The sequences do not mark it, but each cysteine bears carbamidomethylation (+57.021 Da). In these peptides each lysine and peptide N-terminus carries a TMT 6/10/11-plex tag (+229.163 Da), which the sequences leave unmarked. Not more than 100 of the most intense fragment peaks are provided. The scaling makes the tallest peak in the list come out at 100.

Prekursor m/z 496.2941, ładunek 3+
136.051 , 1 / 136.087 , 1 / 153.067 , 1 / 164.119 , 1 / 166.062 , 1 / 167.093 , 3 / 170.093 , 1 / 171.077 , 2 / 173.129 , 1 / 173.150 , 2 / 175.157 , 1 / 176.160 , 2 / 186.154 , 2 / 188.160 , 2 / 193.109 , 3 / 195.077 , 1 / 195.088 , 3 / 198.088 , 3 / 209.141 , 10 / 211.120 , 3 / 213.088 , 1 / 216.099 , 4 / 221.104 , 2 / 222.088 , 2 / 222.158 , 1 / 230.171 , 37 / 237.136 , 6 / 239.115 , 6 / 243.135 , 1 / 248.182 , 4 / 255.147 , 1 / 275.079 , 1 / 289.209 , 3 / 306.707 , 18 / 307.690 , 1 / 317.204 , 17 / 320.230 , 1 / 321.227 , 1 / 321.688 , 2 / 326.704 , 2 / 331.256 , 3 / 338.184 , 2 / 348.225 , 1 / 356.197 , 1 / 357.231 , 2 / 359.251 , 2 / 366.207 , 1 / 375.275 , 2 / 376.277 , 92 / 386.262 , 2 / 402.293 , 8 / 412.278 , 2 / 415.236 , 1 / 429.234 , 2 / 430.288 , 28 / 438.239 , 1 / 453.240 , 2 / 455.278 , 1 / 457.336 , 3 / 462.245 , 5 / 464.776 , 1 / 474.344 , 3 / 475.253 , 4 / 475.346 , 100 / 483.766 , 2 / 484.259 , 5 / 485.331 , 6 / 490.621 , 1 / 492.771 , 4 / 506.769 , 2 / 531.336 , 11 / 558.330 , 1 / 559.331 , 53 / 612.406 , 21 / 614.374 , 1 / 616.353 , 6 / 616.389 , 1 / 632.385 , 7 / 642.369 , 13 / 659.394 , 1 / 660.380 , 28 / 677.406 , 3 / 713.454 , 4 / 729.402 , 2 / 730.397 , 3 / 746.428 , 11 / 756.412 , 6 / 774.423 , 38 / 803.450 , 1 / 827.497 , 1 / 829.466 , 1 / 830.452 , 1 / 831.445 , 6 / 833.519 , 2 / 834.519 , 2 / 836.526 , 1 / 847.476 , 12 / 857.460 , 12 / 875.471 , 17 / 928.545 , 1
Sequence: SLETNTHVK
P(correct): 99%
Lower-ranked matches: none found
Modifications: only the fixed ones | Elemental formula: C59[13C]8H113N15[15N]2O20 | Calculated monoisotopic mass: 1485.8557 Da | Mass error: +3.2 ppm | Matched intensity: 82% | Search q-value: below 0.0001 | From protein: Tropomodulin-2 (Tmod2, Q9JKK7) | Protein positions: 221-229 | Taxon: Mus musculus | Measured neutral mass: 1485.860 Da
Fragment matches: 376.277 = y1, 475.346 = y2, 612.406 = y3, 306.707 = y3²⁺, 713.454 = y4, 357.231 = y4²⁺, 827.497 = y5, 928.545 = y6, 464.776 = y6²⁺, 317.204 = b1, 430.288 = b2, 559.331 = b3, 660.380 = b4, 774.423 = b5, 875.471 = b6, 506.769 = b7²⁺, 359.251 = y1-NH3, 457.336 = y2-H2O, 348.225 = y4-H2O²⁺, 412.278 = b2-H2O, 642.369 = b4-H2O, 756.412 = b5-H2O, 857.460 = b6-H2O, 289.209 = a1, 402.293 = a2, 531.336 = a3, 632.385 = a4, 746.428 = a5, 847.476 = a6, 490.621 = precursor-NH3³⁺, 198.088 = int TN-H2O, 209.141 = int HV-CO, 211.120 = int TH-CO, 216.099 = int TN, 221.104 = int TH-H2O, 237.136 = int HV, 239.115 = int TH, 243.135 = int LE, 338.184 = int THV, 230.171 = whole tag

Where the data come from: Source organism: Mus musculus. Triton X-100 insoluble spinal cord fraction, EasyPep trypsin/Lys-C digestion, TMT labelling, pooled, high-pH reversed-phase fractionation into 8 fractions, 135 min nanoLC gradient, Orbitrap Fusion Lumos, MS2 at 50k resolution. Sample conditions: material: spinal cord, Triton X-100 insoluble fraction; extract: 0.5% Triton X-100 insoluble fraction. Digested with trypsin. Instrument: Orbitrap Fusion Lumos.